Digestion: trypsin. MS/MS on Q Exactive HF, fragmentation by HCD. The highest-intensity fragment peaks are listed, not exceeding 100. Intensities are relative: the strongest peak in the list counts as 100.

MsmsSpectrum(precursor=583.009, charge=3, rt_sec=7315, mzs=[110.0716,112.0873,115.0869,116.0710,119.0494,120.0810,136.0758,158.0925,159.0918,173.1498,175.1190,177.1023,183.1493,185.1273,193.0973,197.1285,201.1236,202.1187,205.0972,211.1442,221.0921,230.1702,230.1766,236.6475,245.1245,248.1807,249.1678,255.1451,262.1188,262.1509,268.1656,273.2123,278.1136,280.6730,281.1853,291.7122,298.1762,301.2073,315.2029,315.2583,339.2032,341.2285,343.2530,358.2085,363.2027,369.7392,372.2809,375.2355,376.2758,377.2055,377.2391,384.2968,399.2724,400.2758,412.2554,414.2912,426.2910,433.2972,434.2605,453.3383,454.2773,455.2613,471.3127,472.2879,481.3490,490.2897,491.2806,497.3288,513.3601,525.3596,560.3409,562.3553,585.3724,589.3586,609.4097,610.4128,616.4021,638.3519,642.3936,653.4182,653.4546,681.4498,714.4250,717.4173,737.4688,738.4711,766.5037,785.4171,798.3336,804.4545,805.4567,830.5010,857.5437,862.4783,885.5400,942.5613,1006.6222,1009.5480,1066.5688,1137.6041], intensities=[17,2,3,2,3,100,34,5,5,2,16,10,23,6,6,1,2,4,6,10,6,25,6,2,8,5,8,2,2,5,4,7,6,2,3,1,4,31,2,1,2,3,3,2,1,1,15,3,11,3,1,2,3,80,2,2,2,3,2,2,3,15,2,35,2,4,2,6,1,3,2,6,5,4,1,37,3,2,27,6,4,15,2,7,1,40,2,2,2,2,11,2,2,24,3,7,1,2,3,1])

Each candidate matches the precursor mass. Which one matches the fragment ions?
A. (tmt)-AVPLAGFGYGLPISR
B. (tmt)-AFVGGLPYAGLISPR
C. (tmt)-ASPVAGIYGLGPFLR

Which one? A, (tmt)-AVPLAGFGYGLPISR. Count of matched b and y ions: 20 for A, 6 for B and 2 for C.

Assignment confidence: confident
Annotated peaks: 120.0810 = F immonium, 400.2758 = b2, 738.4711 = b6, 610.4128 = b4, 472.2879 = y4, 136.0758 = Y immonium, 301.2073 = b1, 642.3936 = y6, 230.1702 = cleaved tag, 862.4783 = y8, 183.1493 = PL-CO internal, 175.1190 = y1, 681.4498 = b5, 372.2809 = a2, 455.2613 = y4-NH3, 805.4567 = y7, 211.1442 = PL internal, 177.1023 = GF-CO internal, 245.1245 = y2-NH3, 273.2123 = a1, 942.5613 = b8, 193.0973 = GY-CO internal, 185.1273 = LA internal, 205.0972 = GF internal, 221.0921 = GY internal, 278.1136 = GYG internal, 497.3288 = b3, 585.3724 = y5, 158.0925 = y1-NH3, 262.1509 = y2, 653.4546 = a5, 268.1656 = GLP internal, 298.1762 = PIS internal, 1066.5688 = y10, 885.5400 = b7, 454.2773 = y4-H2O, 375.2355 = y3, 1009.5480 = y9, 236.6475 = y4++, 358.2085 = y3-NH3, 262.1188 = GFG internal, 857.5437 = a7, 112.0873 = R-NH3 immonium, 201.1236 = IS internal, 339.2032 = PLAG internal, 197.1285 = VP internal, 1137.6041 = y11